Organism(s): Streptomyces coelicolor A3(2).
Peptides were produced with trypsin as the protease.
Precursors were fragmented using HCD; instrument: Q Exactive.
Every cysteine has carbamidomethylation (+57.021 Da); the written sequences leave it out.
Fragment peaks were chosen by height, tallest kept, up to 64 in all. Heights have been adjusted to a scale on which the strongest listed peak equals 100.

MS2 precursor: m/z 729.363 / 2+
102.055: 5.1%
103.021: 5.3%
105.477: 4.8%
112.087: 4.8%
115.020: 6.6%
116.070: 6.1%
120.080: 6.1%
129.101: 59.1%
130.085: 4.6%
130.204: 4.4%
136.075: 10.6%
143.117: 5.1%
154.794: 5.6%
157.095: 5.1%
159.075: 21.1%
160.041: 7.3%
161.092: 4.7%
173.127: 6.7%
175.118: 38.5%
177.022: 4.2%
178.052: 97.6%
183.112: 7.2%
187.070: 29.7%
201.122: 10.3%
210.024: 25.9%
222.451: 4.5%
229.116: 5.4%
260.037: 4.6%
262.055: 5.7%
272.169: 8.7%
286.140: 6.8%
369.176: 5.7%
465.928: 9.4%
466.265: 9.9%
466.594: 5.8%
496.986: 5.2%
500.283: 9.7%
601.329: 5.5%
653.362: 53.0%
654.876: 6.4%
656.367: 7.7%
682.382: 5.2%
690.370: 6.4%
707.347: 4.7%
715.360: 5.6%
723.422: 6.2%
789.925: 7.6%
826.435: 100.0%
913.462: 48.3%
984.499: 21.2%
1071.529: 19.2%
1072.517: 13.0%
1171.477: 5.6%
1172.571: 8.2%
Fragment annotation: 175.118: y1 +R, 500.283: y4 +PVE, 601.329: y5 +T, 826.435: y8 +PGA, 913.462: y9 +S, 984.499: y10 +A, 1071.529: y11 +S, 1172.571: y12 +T, 187.070: b2 +GE, 286.140: b3 +V, 369.176: b4-H2O, 159.075: a2, 102.055: immonium E, 112.087: immonium R-NH3
Assignment: GEVTSASPGATPVER (near certain, 99%)
PTMs: none
Formula: C60H100N18O24
Source protein: Fructose-specific permease (SCO3196, Q9KYU9)
Position in protein: 302-316
Species: Streptomyces coelicolor
Neutral mass: 1456.711 Da
Residues the ladder does not order: G1-E2, P8-A10, P12-E14